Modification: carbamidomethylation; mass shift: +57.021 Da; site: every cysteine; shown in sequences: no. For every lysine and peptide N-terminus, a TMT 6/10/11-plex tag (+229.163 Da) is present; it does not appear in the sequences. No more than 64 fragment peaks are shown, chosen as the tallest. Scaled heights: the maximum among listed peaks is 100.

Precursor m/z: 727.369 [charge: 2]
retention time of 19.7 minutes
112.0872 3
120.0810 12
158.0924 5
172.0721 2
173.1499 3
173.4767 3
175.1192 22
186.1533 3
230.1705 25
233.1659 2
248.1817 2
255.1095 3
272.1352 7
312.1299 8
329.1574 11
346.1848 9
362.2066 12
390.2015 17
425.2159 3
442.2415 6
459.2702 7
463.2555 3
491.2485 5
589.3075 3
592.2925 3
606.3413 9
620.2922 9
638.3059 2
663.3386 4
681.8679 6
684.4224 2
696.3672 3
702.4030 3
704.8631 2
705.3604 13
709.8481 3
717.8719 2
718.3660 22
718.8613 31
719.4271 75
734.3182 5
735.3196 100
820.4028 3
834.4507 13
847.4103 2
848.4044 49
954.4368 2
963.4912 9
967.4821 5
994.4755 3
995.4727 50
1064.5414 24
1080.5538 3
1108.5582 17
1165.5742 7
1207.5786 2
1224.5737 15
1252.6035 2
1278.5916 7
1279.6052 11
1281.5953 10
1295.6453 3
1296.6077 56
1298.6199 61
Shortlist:
1) CTEDIFIGNR (very strong)
Modified residues: only the fixed ones
Formula: C59[13C]4H101N16[15N]O20S
Monoisotopic mass: 1452.7234 Da
Protein match: ABC transporter domain-containing protein (CHLRE_14g613950v5, A0A2K3CXF3)
Neutral mass: 1452.723 Da
Order not fixed by the main ion series: none
Peak identities: immonium R-NH3 (112.0872) | immonium F (120.0810) | y1-NH3+ (158.0924) | internal GN (172.0721) | y1+ (175.1192) | intact tag (230.1705) | y2-NH3+ (272.1352) | y3-NH3+ (329.1574) | y3+ (346.1848) | a1+ (362.2066) | b1+ (390.2015) | y4-NH3+ (442.2415) | y4+ (459.2702) | a2+ (463.2555) | b2+ (491.2485) | y5-NH3+ (589.3075) | a3+ (592.2925) | y5+ (606.3413) | b3+ (620.2922) | y6-NH3+ (702.4030) | parent-H2O++ (718.3660) | parent-NH3++ (718.8613) | y6+ (719.4271) | b4+ (735.3196) | y7+ (834.4507) | b5+ (848.4044) | y8+ (963.4912) | a6+ (967.4821) | b6+ (995.4727) | y9+ (1064.5414) | b7+ (1108.5582) | b8+ (1165.5742)

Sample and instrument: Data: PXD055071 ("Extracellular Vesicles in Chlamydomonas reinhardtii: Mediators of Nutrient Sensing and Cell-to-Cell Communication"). Species: Chlamydomonas reinhardtii. Experimental condition: material: extracellular vesicles from culture medium. Protease for the digest: trypsin. Acquisition details: instrument Orbitrap Fusion, fragmentation HCD.